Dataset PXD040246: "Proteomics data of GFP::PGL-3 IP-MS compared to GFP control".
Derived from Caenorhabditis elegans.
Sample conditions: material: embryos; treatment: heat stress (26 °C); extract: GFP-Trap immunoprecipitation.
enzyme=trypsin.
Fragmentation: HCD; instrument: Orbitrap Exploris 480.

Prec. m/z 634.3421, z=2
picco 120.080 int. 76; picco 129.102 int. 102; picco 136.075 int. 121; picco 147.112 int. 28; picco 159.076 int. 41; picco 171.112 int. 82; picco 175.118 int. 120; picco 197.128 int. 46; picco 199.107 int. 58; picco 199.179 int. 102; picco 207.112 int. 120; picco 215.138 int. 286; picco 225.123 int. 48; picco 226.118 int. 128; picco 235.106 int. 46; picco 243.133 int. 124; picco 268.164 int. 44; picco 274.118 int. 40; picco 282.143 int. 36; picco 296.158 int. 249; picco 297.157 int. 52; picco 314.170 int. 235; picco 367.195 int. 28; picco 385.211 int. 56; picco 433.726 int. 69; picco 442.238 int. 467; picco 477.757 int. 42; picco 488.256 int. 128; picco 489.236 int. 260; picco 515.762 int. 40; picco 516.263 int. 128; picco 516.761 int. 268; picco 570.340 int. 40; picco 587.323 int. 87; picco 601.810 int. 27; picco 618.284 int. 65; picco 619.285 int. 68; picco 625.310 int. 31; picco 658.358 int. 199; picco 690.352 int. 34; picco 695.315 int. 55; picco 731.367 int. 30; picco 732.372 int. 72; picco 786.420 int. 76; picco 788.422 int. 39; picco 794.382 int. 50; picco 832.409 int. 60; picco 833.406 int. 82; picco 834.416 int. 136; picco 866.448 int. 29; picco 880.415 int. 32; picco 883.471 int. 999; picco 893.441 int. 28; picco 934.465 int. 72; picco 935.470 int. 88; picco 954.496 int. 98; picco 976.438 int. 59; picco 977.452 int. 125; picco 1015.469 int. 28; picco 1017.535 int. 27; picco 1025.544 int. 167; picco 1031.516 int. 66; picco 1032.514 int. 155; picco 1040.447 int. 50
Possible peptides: {"EIAAPQAVANQR": "99%"}
Elemental formula: C53H90N18O18
Calculated mass: 1266.6680 Da
Precursor mass error: +1.3 ppm
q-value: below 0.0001
Organism: Caenorhabditis elegans
Observed mass: 1266.670 Da
Residues whose order the peaks leave open: E1-I2, A9-Q11
Annotated peaks:
picco 120.080 int. 76 = ?; picco 129.102 int. 102 = ?; picco 136.075 int. 121 = ?; picco 147.112 int. 28 = ?; picco 159.076 int. 41 = ?; picco 171.112 int. 82 = int. AV; picco 175.118 int. 120 = y1; picco 197.128 int. 46 = ?; picco 199.107 int. 58 = ?; picco 199.179 int. 102 = ?; picco 207.112 int. 120 = ?; picco 215.138 int. 286 = a2; picco 225.123 int. 48 = b2-H2O; picco 226.118 int. 128 = int. PQ; picco 235.106 int. 46 = ?; picco 243.133 int. 124 = b2; picco 268.164 int. 44 = ?; picco 274.118 int. 40 = ?; picco 282.143 int. 36 = ?; picco 296.158 int. 249 = b3-H2O; picco 297.157 int. 52 = int. APQ; picco 314.170 int. 235 = b3; picco 367.195 int. 28 = b4-H2O; picco 385.211 int. 56 = ?; picco 433.726 int. 69 = y8-NH3^2; picco 442.238 int. 467 = y8^2; picco 477.757 int. 42 = y9^2; picco 488.256 int. 128 = y4; picco 489.236 int. 260 = ?; picco 515.762 int. 40 = ?; picco 516.263 int. 128 = ?; picco 516.761 int. 268 = ?; picco 570.340 int. 40 = ?; picco 587.323 int. 87 = y5; picco 601.810 int. 27 = ?; picco 618.284 int. 65 = ?; picco 619.285 int. 68 = ?; picco 625.310 int. 31 = ?; picco 658.358 int. 199 = y6; picco 690.352 int. 34 = ?; picco 695.315 int. 55 = ?; picco 731.367 int. 30 = ?; picco 732.372 int. 72 = ?; picco 786.420 int. 76 = y7; picco 788.422 int. 39 = ?; picco 794.382 int. 50 = ?; picco 832.409 int. 60 = ?; picco 833.406 int. 82 = ?; picco 834.416 int. 136 = ?; picco 866.448 int. 29 = y8-NH3; picco 880.415 int. 32 = ?; picco 883.471 int. 999 = y8; picco 893.441 int. 28 = ?; picco 934.465 int. 72 = ?; picco 935.470 int. 88 = ?; picco 954.496 int. 98 = ?; picco 976.438 int. 59 = ?; picco 977.452 int. 125 = ?; picco 1015.469 int. 28 = ?; picco 1017.535 int. 27 = ?; picco 1025.544 int. 167 = y10; picco 1031.516 int. 66 = ?; picco 1032.514 int. 155 = ?; picco 1040.447 int. 50 = ?